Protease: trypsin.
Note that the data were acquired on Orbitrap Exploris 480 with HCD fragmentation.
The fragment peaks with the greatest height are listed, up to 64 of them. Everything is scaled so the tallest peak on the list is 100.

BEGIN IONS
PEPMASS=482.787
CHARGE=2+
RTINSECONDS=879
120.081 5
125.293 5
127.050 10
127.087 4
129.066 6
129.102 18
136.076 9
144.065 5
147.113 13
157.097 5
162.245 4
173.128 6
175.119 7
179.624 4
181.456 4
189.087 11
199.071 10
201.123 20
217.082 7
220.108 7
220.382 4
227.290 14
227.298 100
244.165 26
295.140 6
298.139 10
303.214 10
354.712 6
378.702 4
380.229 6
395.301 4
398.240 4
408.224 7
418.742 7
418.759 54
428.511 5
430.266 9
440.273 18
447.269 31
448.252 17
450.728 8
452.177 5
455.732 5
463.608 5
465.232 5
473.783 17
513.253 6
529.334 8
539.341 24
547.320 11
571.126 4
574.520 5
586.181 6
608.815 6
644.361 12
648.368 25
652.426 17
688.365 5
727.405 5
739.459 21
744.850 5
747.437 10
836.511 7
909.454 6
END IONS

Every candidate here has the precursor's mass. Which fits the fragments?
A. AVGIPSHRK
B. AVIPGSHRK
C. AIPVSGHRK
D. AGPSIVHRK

D = AGPSIVHRK. In terms of matched b and y ions, the counts are 4 for A, 4 for B, 4 for C and 10 for D.

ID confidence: 0.99
Ion assignments: 147.113 y1 +K, 303.214 y2 +R, 440.273 y3 +H, 539.341 y4 +V, 652.426 y5 +I, 739.459 y6 +S, 836.511 y7 +P, 418.759 y7^2, 447.269 y8^2 +G, 129.066 b2 +AG, 129.102 y1-18, 295.140 b4-18, 408.224 b5-18, 473.783 prec-18^2